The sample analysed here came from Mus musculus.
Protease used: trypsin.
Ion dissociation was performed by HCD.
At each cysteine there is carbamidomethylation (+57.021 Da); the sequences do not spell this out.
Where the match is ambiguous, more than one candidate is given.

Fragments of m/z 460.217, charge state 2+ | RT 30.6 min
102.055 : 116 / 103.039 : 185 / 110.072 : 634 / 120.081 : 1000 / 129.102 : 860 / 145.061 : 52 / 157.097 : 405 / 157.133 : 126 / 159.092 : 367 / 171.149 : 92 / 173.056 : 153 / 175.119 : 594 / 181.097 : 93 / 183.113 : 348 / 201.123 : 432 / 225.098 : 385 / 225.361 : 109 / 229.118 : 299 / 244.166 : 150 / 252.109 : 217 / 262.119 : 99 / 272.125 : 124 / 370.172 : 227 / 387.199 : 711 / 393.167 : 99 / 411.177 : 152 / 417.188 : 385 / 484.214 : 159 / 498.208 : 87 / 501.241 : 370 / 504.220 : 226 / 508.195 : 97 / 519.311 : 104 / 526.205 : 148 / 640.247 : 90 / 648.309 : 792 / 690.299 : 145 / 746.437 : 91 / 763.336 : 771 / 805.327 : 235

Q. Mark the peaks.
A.
* 120.081 = imm. F
* 129.102 = a1
* 157.097 = b1
* 175.119 = y1
* 262.119 = internal FN
* 272.125 = b2
* 370.172 = y3-NH3
* 387.199 = y3
* 484.214 = y4-NH3
* 501.241 = y4
* 648.309 = y5
* 763.336 = y6

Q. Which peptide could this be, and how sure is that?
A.
1) [Carbamyl]-LDFNPDR (prob. 0.90)

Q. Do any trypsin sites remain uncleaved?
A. No site was missed.

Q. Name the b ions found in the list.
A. b1 and b2.